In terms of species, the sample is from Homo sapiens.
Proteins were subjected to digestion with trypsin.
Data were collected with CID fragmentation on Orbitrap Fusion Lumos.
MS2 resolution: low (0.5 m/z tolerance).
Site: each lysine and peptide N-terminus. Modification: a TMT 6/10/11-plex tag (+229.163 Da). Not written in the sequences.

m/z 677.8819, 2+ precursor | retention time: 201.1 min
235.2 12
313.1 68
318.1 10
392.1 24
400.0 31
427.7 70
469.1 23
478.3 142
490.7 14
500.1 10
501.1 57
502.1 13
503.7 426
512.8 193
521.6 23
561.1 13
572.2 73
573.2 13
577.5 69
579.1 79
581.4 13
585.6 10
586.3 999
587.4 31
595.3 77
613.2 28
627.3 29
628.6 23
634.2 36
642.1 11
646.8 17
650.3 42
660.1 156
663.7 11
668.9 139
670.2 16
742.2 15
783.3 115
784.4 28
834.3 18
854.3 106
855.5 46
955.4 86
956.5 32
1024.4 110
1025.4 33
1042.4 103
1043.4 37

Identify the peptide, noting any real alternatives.
VGNLGLATSFF
Estimated confidence: firm

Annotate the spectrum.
{"y2": 313.1, "y3": 400.0, "y4": 501.1, "y4 M+1": 502.1, "y5": 572.2, "y5 M+1": 573.2, "b4-H2O": 595.3, "b4": 613.2, "prec-H2O^2": 668.9, "b6": 783.3, "b6 M+1": 784.4, "b7": 854.3, "b8": 955.4, "b8 M+1": 956.5, "b9-H2O": 1024.4, "b9": 1042.4, "b9 M+1": 1043.4}

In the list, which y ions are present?
y2, y3, y4 and y5.